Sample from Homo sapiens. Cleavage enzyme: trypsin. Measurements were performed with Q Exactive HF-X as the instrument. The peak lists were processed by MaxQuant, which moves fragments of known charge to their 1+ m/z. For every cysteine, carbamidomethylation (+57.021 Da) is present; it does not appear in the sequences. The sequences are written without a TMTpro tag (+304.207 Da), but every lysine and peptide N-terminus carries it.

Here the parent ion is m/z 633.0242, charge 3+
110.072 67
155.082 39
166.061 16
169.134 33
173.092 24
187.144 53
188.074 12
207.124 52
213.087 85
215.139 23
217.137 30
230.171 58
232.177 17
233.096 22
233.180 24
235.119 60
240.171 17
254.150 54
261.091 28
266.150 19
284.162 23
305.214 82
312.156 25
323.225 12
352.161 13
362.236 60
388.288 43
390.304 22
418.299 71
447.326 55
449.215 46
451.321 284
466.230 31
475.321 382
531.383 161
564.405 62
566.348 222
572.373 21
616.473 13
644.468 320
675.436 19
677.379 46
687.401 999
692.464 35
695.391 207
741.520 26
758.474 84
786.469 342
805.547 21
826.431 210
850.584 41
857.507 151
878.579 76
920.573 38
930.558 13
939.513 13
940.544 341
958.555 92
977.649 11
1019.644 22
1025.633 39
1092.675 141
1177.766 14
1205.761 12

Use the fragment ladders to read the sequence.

For precursor m/z 633.0242 and charge 3+: neutral mass 1896.051 Da.

The y ladder begins at 19.018 (water plus a proton) and is read from the C-terminus:
y1 451.321: +432.303 = K(+304.21)
y2 566.348: +115.027 = D
y3 695.391: +129.043 = E
y4 826.431: +131.040 = M
y5 939.513: +113.082 = L/I
Gap from the last y ion to MH+: 957.55 = a gap, not read here

Stepping through the b ions from the N-terminus, beginning from a proton (1.007):
b1 362.236: +361.229 = G with the terminal +304.21
b2 475.321: +113.085 = L/I
b3 572.373: +97.052 = P
b4 687.401: +115.028 = D
b5 786.469: +99.068 = V
b6 857.507: +71.038 = A
b7 958.555: +101.048 = T

The matching peptide is GLPDVATIMEDK; 1896.052 Da is its calculated mass. The masses do not tell L from I, so that choice is not read from the ladders.

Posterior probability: 99%
Annotation: [(155.082, "internal AT-18"), (173.092, "internal AT"), (187.144, "internal TI-28"), (213.087, "internal PD"), (215.139, "internal TI"), (233.096, "internal ME-28"), (261.091, "internal ME"), (305.214, "intact tag"), (312.156, "internal PDV"), (362.236, "b1"), (447.326, "a2"), (451.321, "y1"), (475.321, "b2"), (566.348, "y2"), (572.373, "b3"), (677.379, "y3-18"), (687.401, "b4"), (695.391, "y3"), (758.474, "a5"), (786.469, "b5"), (826.431, "y4"), (857.507, "b6"), (930.558, "a7"), (939.513, "y5"), (940.544, "b7-18"), (958.555, "b7")]